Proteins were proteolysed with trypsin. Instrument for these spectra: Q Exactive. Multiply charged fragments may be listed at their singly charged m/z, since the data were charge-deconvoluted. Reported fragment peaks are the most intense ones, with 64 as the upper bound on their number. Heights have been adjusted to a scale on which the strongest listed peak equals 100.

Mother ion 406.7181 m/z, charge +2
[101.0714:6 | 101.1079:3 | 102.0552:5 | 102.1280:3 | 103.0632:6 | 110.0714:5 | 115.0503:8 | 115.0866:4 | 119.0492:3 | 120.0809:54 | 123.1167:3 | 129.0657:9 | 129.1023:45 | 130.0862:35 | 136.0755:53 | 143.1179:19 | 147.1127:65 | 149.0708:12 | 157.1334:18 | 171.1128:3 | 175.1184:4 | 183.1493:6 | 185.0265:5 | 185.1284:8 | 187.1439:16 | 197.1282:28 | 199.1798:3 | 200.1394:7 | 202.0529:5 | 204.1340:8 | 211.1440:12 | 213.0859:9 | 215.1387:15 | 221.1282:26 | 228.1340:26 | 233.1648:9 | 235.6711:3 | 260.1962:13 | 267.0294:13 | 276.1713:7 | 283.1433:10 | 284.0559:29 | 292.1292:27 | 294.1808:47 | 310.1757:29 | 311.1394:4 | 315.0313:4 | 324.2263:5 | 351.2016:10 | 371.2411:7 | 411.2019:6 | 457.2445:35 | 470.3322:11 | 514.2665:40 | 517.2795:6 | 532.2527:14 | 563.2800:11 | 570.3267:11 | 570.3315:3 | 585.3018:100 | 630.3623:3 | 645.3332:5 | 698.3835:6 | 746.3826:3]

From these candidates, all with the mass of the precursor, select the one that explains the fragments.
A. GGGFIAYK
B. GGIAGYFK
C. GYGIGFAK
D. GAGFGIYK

The answer is B.

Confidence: secure, 99%
Assigned peaks: int. AG-CO 101.0714, imm. K 101.1079, b2 115.0503, imm. F 120.0809, int. AG 129.0657, y1-H2O 129.1023, y1-NH3 130.0862, imm. Y 136.0755, int. GI-CO 143.1179, y1 147.1127, int. IA-CO 157.1334, int. GI 171.1128, int. IA 185.1284, a3 200.1394, b3 228.1340, y2-H2O 276.1713, int. YF-CO 283.1433, int. AGY 292.1292, y2 294.1808, int. YF 311.1394, y3 457.2445, y4 514.2665, y5 585.3018, y6 698.3835